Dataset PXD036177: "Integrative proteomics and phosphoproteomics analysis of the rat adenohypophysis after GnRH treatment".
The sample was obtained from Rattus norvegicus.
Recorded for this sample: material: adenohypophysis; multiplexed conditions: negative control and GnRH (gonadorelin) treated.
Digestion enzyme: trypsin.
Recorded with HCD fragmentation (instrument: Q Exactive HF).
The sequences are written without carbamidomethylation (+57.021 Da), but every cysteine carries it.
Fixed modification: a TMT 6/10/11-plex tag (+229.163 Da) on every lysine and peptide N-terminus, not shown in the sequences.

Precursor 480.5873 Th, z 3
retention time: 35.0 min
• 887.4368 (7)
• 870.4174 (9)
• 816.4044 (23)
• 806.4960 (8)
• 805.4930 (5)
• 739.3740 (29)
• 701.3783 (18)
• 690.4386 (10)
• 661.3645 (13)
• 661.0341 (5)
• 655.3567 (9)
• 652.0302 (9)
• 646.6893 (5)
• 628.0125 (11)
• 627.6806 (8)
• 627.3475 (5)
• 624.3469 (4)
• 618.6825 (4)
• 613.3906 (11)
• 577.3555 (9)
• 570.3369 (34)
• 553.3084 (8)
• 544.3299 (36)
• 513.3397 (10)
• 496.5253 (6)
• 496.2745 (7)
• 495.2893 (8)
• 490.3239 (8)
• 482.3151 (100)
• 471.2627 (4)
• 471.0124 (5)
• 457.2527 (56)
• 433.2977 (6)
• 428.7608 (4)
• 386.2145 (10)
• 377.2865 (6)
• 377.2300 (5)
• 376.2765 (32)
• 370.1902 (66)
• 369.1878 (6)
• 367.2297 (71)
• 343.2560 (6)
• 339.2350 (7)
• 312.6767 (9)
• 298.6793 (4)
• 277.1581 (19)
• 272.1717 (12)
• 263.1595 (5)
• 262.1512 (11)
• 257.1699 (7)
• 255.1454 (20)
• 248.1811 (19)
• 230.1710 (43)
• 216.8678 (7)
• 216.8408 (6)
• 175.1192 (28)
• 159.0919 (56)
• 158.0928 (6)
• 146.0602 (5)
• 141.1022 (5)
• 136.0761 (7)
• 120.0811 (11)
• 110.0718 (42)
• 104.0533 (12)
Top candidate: HWADMLANPR - 99%
PTMs: only the fixed ones
Bond coverage: 9 of 9
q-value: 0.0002
Species: Rattus norvegicus
Neutral mass: 1438.740 Da
Order not fixed by the main ion series: none
Peak identities:
104.05 → imm M
110.07 → imm H
158.09 → y1-NH3
159.09 → imm W
175.12 → y1
230.17 → tag ion
255.15 → y2-NH3
272.17 → y2
277.16 → b2++
312.68 → b3++
339.24 → a1
367.23 → b1
369.19 → y3-NH3
370.19 → b4++
386.21 → y3
457.25 → y4
553.31 → b2
570.34 → y5
624.35 → b3
701.38 → y6
739.37 → b4
816.40 → y7
870.42 → b5
887.44 → y8